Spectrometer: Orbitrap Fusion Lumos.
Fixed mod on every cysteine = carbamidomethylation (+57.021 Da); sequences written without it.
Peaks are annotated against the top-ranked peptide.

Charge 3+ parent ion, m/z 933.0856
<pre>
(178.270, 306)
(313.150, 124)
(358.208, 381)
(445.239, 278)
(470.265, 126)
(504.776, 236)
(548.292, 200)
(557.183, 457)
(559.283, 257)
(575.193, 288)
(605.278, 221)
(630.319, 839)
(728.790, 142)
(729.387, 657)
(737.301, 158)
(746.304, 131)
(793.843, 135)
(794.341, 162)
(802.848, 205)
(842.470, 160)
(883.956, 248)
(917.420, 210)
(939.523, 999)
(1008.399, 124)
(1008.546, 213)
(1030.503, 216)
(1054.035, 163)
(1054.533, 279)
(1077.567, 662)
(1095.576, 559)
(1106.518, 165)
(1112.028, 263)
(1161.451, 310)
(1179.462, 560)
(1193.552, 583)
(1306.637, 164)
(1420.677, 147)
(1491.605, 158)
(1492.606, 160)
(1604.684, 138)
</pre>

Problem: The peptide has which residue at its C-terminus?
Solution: Lysine [K].

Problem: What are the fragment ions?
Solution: 313.150 = internal-NTP, 358.208 = y3, 445.239 = y4, 470.265 = y9²⁺, 504.776 = y10-H3PO4²⁺, 548.292 = y11-H3PO4²⁺, 557.183 = b5-H2O, 559.283 = y5, 575.193 = b5, 630.319 = y6, 729.387 = y7, 737.301 = b15-H2O²⁺, 746.304 = b15²⁺, 793.843 = b16-H2O²⁺, 794.341 = b16-NH3²⁺, 802.848 = b16²⁺, 842.470 = y8, 939.523 = y9, 1008.399 = b10, 1008.546 = y10-H3PO4, 1095.576 = y11-H3PO4, 1106.518 = y10, 1112.028 = y22²⁺, 1161.451 = b12-H2O, 1179.462 = b12, 1193.552 = y11, 1306.637 = y12, 1420.677 = y13, 1491.605 = b15, 1492.606 = b15 13C, 1604.684 = b16

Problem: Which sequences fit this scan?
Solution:
1. EDDNTPAGHAGNPTNISS(+79.97)PIVANSPNK [firm, 99%]

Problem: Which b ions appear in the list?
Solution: b5, b10, b12, b15 and b16.

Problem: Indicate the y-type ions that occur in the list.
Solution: y3, y4, y5, y6, y7, y8, y9, y10, y11, y12, y13 and y22.